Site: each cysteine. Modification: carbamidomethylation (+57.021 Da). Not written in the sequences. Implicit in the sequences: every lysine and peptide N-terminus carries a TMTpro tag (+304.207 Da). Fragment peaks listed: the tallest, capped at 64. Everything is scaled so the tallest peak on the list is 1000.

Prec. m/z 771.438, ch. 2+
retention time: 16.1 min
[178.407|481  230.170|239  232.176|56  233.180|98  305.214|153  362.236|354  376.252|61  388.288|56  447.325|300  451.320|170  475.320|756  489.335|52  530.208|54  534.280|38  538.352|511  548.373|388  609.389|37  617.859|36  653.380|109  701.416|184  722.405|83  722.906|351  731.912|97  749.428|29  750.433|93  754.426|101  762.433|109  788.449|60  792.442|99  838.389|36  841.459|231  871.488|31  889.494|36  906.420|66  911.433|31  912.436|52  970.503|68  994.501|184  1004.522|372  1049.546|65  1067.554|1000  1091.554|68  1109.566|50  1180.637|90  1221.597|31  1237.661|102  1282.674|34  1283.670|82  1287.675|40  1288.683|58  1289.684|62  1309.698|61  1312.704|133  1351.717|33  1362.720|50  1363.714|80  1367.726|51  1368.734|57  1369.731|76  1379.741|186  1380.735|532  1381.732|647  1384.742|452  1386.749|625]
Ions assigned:
whole tag 305.214
b1 362.236
a2 447.325
y1 451.320
b2 475.320
PESTD internal 530.208
y7++ 534.280
y2 538.352
y3 653.380
b4 701.416
y4 754.426
precursor-H2O++ 762.433
b5 788.449
y5 841.459
b6-H2O 871.488
b6 889.494
y6 970.503
b7 1004.522
y7-H2O 1049.546
y7 1067.554
b8 1091.554
y8 1180.637
Peptide candidates:
#1 GLPESTDSK - confident
Monoisotopic mass: 1540.8594 Da; Cleavages seen: 8 of 8; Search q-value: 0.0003; Specificity: one end was not made by the enzyme; Order not fixed by the main ion series: none

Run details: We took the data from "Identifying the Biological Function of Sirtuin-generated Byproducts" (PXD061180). This sample is of Homo sapiens origin. Recorded for this sample: strain: HCT116; material: cell lysate; extract: soluble fraction after 48-58 °C heat gradient; multiplexed treatments: water control, O-acetyl-ADP-ribose, ADP-ribose, nicotinamide, NAD, AMP (1 mM each). The proteins underwent trypsin digestion. The instrument in this experiment was Orbitrap Fusion Lumos; ions were fragmented by HCD.